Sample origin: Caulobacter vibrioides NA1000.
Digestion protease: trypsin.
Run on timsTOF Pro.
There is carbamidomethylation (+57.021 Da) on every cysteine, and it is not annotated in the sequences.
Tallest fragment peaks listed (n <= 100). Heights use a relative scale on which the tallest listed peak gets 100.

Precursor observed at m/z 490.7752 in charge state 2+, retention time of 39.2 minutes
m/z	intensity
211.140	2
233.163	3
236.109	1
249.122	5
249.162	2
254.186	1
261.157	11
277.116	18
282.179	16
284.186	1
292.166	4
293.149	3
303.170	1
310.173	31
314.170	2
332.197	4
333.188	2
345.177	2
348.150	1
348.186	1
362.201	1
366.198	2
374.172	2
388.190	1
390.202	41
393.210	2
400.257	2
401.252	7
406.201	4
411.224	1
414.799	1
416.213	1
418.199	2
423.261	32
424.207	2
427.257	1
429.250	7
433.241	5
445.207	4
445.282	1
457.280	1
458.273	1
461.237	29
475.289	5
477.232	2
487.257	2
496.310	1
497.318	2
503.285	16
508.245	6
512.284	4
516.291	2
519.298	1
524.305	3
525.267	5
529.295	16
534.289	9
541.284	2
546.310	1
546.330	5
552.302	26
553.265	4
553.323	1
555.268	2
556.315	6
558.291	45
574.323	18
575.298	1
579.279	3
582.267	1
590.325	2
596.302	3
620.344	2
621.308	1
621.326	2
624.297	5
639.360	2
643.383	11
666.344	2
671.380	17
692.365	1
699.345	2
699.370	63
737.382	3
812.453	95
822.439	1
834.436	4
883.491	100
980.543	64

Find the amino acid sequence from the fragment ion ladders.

The precursor at m/z 490.7752, charge 2+, has a neutral mass of 979.536 Da.

y series, C-terminal end first, starting from the mass of water plus a proton (19.018):
y2 310.173: +291.155 = possibly K + Y
y3 423.261: +113.088 = L/I
y4 552.302: +129.041 = E
y5 699.370: +147.068 = F
y6 812.453: +113.083 = L/I
y7 883.491: +71.038 = A
The gap from the last y ion to the whole peptide (MH+) is 97.05, which corresponds to P

Reading the b ions from the N-terminus, with a proton (1.007) as the start:
b? 282.179: +281.172 = unidentified residues
b? 429.250: +147.071 = F
b? 558.291: +129.041 = E
b? 671.380: +113.089 = L/I
b? 834.436: +163.056 = Y
End of the b ladder to MH+ - H2O: 128.10 = K

The matched sequence, PALFELYK, has a theoretical mass of 979.538 Da. Note that the steps do not separate L from I.

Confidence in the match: 0.99
Fragment assignments: 310.173 y2 +YK; 423.261 y3 +L; 552.302 y4 +E; 699.370 y5 +F; 812.453 y6 +L; 883.491 y7 +A; 282.179 b3 +PAL; 429.250 b4 +F; 558.291 b5 +E; 671.380 b6 +L; 834.436 b7 +Y; 292.166 y2-H2O; 293.149 y2-NH3; 534.289 y4-H2O; 433.241 y7-H2O++; 254.186 a3; 401.252 a4; 643.383 a6; 980.543 prec; 233.163 int. LF-CO; 249.122 int. FE-CO; 261.157 int. LF; 277.116 int. FE; 332.197 int. ALF; 390.202 int. LFE; 461.237 int. ALFE; 503.285 int. LFEL; 553.265 int. FELY